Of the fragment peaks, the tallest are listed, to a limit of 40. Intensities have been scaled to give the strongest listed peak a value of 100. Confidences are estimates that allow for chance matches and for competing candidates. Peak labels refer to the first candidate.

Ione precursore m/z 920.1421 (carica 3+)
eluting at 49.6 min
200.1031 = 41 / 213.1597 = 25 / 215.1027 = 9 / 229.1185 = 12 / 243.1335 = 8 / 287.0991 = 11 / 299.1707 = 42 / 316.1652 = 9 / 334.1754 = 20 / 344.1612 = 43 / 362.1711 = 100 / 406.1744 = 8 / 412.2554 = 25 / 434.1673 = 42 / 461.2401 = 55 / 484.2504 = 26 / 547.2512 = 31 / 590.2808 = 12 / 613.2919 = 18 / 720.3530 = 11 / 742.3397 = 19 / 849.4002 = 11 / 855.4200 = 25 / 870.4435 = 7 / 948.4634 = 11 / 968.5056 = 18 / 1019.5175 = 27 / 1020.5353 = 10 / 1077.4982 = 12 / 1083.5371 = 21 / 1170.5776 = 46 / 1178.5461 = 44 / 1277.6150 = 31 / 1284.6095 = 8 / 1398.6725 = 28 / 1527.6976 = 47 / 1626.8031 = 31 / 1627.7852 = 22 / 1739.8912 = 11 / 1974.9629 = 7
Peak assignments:
m/z 484.2504: y4
m/z 613.2919: y5 +E
m/z 742.3397: y6 +E
m/z 855.4200: y7 +L
m/z 968.5056: y8 +I
m/z 1083.5371: y9 +D
m/z 1170.5776: y10 +S
m/z 1398.6725: y12 +DI
m/z 1527.6976: y13 +E
m/z 1626.8031: y14 +V
m/z 1739.8912: y15 +L
m/z 870.4435: y15²⁺
m/z 1019.5175: y18²⁺ +AQV
m/z 299.1707: int. AQV
m/z 412.2554: int. AQVL
Top hit: EQRHK[+42.0106]AQVLVEDISDILEEHAEK (medium); else [+42.0106]-EQRHKAQVLVEDISDILEEHAEK (very low)
The doubt is over which residue is modified.
From protein: Rho guanine nucleotide exchange factor 16 (ARHGEF16, Q5VV41)
Species: Homo sapiens

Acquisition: Derived from Homo sapiens. Experimental condition: run type: fraction series; strain: MHCC97H; material: cells; health: hepatocellular carcinoma; method: Q Exactive, data-dependent LC-MS/MS; fraction: fraction 1. Dissociation method: HCD.